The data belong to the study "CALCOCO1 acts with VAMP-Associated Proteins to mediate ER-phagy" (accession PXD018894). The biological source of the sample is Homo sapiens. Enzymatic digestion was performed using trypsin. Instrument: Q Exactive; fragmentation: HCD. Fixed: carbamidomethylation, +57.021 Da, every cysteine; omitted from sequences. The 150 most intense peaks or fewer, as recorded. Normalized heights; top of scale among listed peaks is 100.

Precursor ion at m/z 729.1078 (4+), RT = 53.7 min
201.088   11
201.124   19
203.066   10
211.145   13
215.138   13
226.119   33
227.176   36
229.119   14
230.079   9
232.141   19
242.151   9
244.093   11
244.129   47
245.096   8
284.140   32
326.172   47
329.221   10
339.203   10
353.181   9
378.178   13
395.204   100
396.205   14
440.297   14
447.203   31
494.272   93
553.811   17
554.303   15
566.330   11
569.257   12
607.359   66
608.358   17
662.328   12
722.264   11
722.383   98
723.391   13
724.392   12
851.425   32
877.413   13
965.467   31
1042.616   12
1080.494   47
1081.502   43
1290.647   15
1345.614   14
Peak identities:
232.14,y2 +GR
395.20,y3 +Y
494.27,y4 +V
607.36,y5 +L
722.38,y6 +D
851.43,y7 +E
965.47,y8 +N
1080.49,y9 +D
244.13,b3 +AAT
378.18,y3-NH3
353.18,y6-NH3^2
226.12,b3-H2O
339.20,b4-H2O
569.26,b6-H2O
1345.61,b12-H2O
201.12,SI internal
211.15,PI internal
215.14,TL internal
229.12,LD internal
230.08,DN internal
244.09,NE internal
284.14,PW internal
326.17,PID internal
447.20,PWY internal
396.21,y3 iso1
608.36,y5 iso1
723.39,y6 iso1
724.39,y6 iso2
1081.50,y9 iso1
Proposed sequence: AATLDDDKPWYSIFPIDNEDLVYGR (good, 90%)
Modifications: none
Molecular formula: C133H193N31O43
Calculated monoisotopic mass: 2912.3869 Da
Precursor error: +5.2 ppm
Matched intensity: 82%
Bonds covered: 9 of 24
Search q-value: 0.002
Protein: Transcription initiation factor TFIID subunit 1 (TAF1, P21675)
Location: 476-500
Protein's organism: Homo sapiens
Neutral mass: 2912.402 Da